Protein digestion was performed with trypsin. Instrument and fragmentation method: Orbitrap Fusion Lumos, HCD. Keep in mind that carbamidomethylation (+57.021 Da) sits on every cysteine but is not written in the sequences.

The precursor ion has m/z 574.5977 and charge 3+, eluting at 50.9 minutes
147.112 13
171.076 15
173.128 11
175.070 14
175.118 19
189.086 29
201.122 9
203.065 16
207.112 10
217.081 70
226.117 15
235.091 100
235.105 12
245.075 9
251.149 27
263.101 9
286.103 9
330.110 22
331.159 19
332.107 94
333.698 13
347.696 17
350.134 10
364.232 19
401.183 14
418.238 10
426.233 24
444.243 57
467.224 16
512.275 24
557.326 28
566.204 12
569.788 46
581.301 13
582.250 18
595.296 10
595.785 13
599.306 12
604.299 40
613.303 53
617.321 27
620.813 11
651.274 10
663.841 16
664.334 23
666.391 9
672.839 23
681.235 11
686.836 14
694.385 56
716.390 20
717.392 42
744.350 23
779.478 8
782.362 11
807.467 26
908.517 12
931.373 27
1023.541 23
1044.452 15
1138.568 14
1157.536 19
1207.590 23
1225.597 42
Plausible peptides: {"SDKIIHLTDDSFDTD": "99%"}
Modified residues: none
Chemical formula: C73H112N18O30
Precursor mass error: -4.6 ppm
Intensity explained: 66%
Backbone bonds with an ion: 12 of 14
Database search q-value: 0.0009
Observed mass: 1720.771 Da
Cleavage: one end was not made by the enzyme
Residues whose order the peaks leave open: S1-D2, T14-D15
Assigned peaks: a2 at 175.070, b2 at 203.065, int. SF-CO at 207.112, y2-H2O at 217.081, y2 at 235.091, int. SF at 235.105, int. IH at 251.149, int. FD at 263.101, b3 at 331.159, y3-H2O at 332.107, b6 2+ at 347.696, int. DSF at 350.134, int. IIH at 364.232, b4-H2O at 426.233, b4 at 444.243, int. HLTD at 467.224, b9 2+ at 512.275, b5 at 557.326, y5-H2O at 566.204, b10 2+ at 569.788, b11-H2O 2+ at 604.299, b11 2+ at 613.303, a6 at 666.391, y6-H2O at 681.235, b12 2+ at 686.836, b6 at 694.385, b13 2+ at 744.350, a7 at 779.478, b7 at 807.467, b8 at 908.517, b9 at 1023.541, b10 at 1138.568, b11-H2O at 1207.590, b11 at 1225.597